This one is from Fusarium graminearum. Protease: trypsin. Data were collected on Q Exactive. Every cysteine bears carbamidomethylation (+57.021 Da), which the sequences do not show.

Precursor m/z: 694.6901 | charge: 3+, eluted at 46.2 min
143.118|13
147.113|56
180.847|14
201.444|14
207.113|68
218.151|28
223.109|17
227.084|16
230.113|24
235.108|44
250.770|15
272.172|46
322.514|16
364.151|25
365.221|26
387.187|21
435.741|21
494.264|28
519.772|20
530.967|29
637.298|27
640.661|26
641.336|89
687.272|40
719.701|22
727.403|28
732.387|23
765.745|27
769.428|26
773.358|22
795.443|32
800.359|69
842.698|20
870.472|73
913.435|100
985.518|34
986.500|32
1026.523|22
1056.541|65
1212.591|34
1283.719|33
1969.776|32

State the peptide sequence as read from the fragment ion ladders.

The 3+ precursor ion, m/z 694.6901, has neutral mass 2081.048 Da.

y series | from C-terminus | start H2O + H+ (19.018):
y1 147.113: +128.095 = K
y2 218.151: +71.038 = A
y3 365.221: +147.070 = F
y4 494.264: +129.043 = E
y5 641.336: +147.072 = F
y6 769.428: +128.092 = K
y7 870.472: +101.044 = T
y8 985.518: +115.046 = D
y9 1056.541: +71.023 = A
From the last y ion to the whole peptide (MH+): 1025.51 = unidentified residues

Series: b; read from: N-terminus; start: a proton (1.007):
b2 235.108: +234.101 = possibly A + Y, or F + S, or H + P
b3 364.151: +129.043 = E
b(n) 687.272: +323.121 = possibly H + W
b(n) 800.359: +113.087 = L/I
b(n) 913.435: +113.076 = L/I
b(n) 1026.523: +113.088 = L/I
b(n) 1212.591: +186.068 = possibly W, or A + D, or E + G

Putting the steps together: {234.101}E{323.121}LLLADTKFEFAK. This is not a full sequence. L stands for leucine or isoleucine, which have the same mass.

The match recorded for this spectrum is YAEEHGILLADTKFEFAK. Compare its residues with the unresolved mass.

- YA: calculated 234.100, observed 234.101
- EHG: calculated 323.123, observed 323.121
The peptide's calculated mass is 2081.047 Da.

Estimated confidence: 0.99
Peak annotations:
147.113	y1
207.113	a2
218.151	y2
235.108	b2
364.151	b3
365.221	y3
435.741	y7(2+)
494.264	y4
519.772	y9-H2O(2+)
641.336	y5
687.272	b6
769.428	y6
795.443	y14(2+)
800.359	b7
870.472	y7
913.435	b8
985.518	y8
1026.523	b9
1056.541	y9
1212.591	b11